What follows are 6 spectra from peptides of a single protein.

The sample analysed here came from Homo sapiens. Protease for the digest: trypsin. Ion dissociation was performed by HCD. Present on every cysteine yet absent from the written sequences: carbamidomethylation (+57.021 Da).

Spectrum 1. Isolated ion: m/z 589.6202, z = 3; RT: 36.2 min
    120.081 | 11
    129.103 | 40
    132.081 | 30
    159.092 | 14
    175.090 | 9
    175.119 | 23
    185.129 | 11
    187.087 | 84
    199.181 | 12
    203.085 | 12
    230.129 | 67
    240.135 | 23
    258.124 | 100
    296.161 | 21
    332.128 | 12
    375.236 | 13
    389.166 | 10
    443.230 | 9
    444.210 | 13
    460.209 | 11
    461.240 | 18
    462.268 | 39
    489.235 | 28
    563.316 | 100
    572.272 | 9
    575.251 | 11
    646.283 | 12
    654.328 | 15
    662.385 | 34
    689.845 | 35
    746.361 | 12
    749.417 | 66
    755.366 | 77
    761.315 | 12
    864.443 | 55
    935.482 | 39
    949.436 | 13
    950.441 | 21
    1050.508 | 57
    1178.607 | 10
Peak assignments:
  175.119 y1 +R
  375.236 y3 +SL
  462.268 y4 +S
  563.316 y5 +T
  662.385 y6 +V
  749.417 y7 +S
  864.443 y8 +N(deam)
  935.482 y9 +A
  1050.508 y10 +D
  1178.607 y11 +K
  654.328 y12^2 +E
  689.845 y13^2 +A
  755.366 y14^2 +M
  258.124 b2 +AW
  389.166 b3 +M
  746.361 y14-H2O^2
  230.129 a2
  175.090 internal-MA-CO
  203.085 internal-MA
  332.128 internal-MAE
  444.210 internal-AEKD
  159.092 imm. W
Candidates:
1) AWMAEKDAN(deam)SVTSSLR (secure)

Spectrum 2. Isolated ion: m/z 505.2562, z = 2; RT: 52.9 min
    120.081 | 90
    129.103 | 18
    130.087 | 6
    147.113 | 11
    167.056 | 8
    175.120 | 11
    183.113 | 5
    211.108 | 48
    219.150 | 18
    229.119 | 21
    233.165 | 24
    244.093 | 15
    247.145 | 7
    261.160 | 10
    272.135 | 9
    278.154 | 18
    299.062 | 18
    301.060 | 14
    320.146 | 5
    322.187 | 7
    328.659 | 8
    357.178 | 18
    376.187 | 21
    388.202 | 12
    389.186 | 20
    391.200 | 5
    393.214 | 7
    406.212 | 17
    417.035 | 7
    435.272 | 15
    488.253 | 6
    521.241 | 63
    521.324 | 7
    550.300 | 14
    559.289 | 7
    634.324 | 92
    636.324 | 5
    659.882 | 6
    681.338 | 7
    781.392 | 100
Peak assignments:
  147.113 y1 +K
  278.154 y2 +M
  406.212 y3 +Q
  521.241 y4 +D
  634.324 y5 +L
  781.392 y6 +F
  391.200 y6^2
  229.119 b2 +(ac)-SV
  376.187 b3 +F
  129.103 y1-H2O
  130.087 y1-NH3
  388.202 y3-H2O
  389.186 y3-NH3
  211.108 b2-H2O
  219.150 internal-VF-CO
  233.165 internal-FL-CO
  244.093 internal-DQ
  247.145 internal-VF
  261.160 internal-FL
  357.178 internal-LDQ
  120.081 imm. F
Candidates:
1) (ac)-SVFLDQMK (secure)

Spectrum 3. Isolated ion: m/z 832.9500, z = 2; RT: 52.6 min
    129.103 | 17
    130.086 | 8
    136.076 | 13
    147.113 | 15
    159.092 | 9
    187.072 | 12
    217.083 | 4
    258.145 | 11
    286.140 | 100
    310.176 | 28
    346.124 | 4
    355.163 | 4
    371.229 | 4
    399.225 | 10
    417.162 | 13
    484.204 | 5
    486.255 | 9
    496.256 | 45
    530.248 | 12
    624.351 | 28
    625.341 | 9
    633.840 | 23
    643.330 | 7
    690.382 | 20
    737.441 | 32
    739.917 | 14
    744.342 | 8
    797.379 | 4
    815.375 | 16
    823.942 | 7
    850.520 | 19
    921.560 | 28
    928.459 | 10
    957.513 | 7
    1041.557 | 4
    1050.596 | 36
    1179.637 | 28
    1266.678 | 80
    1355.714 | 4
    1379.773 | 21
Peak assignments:
  147.113 y1 +K
  310.176 y2 +Y
  496.256 y3 +W
  624.351 y4 +K
  737.441 y5 +L
  850.520 y6 +I
  921.560 y7 +A
  1050.596 y8 +E
  1179.637 y9 +E
  1266.678 y10 +S
  633.840 y10^2
  1379.773 y11 +L
  690.382 y11^2
  739.917 y12^2 +V
  187.072 b2 +AD
  286.140 b3 +V
  399.225 b4 +L
  486.255 b5 +S
  744.342 b7 +EE
  815.375 b8 +A
  928.459 b9 +I
  1041.557 b10 +L
  1355.714 b12 +KW
  129.103 y1-H2O
  130.086 y1-NH3
  797.379 b8-H2O
  258.145 a3
  371.229 a4
  823.942 prec-H2O^2
  217.083 internal-SE
  346.124 internal-SEE
  417.162 internal-SEEA
  136.076 imm. Y
  159.092 imm. W
Candidates:
1) ADVLSEEAILKWYK (secure)

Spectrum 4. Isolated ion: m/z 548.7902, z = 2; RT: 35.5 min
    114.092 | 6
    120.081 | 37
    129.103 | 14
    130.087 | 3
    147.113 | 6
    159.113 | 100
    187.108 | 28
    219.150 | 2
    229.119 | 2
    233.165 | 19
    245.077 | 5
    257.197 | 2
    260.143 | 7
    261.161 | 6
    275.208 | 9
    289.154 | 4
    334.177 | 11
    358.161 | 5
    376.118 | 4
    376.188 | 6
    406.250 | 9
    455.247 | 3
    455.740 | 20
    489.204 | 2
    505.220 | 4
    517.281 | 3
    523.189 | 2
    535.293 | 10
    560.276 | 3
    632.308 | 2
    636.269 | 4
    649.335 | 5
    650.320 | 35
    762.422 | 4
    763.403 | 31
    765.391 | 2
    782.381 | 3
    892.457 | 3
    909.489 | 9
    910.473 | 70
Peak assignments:
  147.113 y1 +K
  275.208 y2 +K
  406.250 y3 +M
  535.293 y4 +Q(deam)
  650.320 y5 +D
  763.403 y6 +L
  910.473 y7 +F
  455.740 y7^2
  187.108 b2 +SV
  334.177 b3 +F
  129.103 y1-H2O
  130.087 y1-NH3
  257.197 y2-H2O
  517.281 y4-H2O
  632.308 y5-H2O
  892.457 y7-H2O
  159.113 a2
  229.119 internal-LD
  233.165 internal-FL-CO
  245.077 internal-DQ(deam)
  260.143 internal-MK
  261.161 internal-FL
  358.161 internal-LDQ(deam)
  376.118 internal-DQ(deam)M
  376.188 internal-FLD
  489.204 internal-LDQ(deam)M
  120.081 imm. F
Candidates:
1) SVFLDQ(deam)MKK (secure)

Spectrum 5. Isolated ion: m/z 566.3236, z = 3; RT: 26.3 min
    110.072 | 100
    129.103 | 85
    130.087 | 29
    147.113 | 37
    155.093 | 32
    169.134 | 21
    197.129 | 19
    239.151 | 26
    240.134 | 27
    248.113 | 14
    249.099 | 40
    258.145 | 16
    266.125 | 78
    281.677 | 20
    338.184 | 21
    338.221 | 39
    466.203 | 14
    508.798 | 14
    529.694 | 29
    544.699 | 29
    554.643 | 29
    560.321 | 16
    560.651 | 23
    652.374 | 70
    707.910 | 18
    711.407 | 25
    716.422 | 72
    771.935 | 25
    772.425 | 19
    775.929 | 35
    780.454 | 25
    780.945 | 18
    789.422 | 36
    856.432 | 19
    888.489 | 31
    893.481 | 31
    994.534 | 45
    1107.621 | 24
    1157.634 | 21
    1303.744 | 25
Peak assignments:
  893.481 y7
  994.534 y8 +T
  1107.621 y9 +L
  1303.744 y11 +PV
  652.374 y11^2
  716.422 y12^2 +K
  780.454 y13^2 +Q
  266.125 b2 +HQ
  711.407 b12^2
  707.910 y12-NH3^2
  771.935 y13-NH3^2
  248.113 b2-H2O
  249.099 b2-NH3
  560.321 prec-H2O^3
  560.651 prec-NH3^3
  169.134 internal-PV-CO
  197.129 internal-PV
  110.072 imm. H
Candidates:
1) HQKPVLTGQ(deam)RFKTR (probable)

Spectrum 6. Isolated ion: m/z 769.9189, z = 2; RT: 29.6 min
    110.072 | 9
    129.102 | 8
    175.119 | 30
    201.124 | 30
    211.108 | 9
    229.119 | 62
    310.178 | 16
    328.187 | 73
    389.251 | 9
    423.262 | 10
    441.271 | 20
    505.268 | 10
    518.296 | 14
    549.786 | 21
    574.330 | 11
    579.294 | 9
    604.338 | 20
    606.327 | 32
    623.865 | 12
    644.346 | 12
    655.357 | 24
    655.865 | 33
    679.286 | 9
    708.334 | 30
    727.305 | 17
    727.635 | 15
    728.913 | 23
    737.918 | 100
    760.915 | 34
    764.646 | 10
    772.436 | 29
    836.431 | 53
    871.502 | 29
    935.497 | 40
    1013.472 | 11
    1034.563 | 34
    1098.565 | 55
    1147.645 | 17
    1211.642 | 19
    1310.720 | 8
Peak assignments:
  175.119 y1 +R
  579.294 y4 +EM(ox)K
  708.334 y5 +E
  836.431 y6 +K
  935.497 y7 +V
  1098.565 y8 +Y
  549.786 y8^2
  1211.642 y9 +L
  606.327 y9^2
  1310.720 y10 +V
  655.865 y10^2
  229.119 b2 +EV
  328.187 b3 +V
  441.271 b4 +L
  604.338 b5 +Y
  772.436 y6-CH4SO
  871.502 y7-CH4SO
  1034.563 y8-CH4SO
  1147.645 y9-CH4SO
  574.330 y9-CH4SO^2
  623.865 y10-CH4SO^2
  211.108 b2-H2O
  310.178 b3-H2O
  423.262 b4-H2O
  201.124 a2
  737.918 prec-CH4SO^2
  760.915 prec-H2O^2
Candidates:
1) EVVLYVKEEM(ox)KR (secure)

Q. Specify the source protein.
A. eIF5-mimic protein 1 (BZW2, Q9Y6E2).

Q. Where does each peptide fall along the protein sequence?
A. HQKPVLTGQRFKTR (4-17), AWMAEKDANSVTSSLR (193-208), EVVLYVKEEMKR (274-285), ADVLSEEAILKWYK (370-383), SVFLDQMK (392-399), SVFLDQMKK (392-400).

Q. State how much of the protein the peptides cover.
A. Of 419 residues, they cover 65 (16%).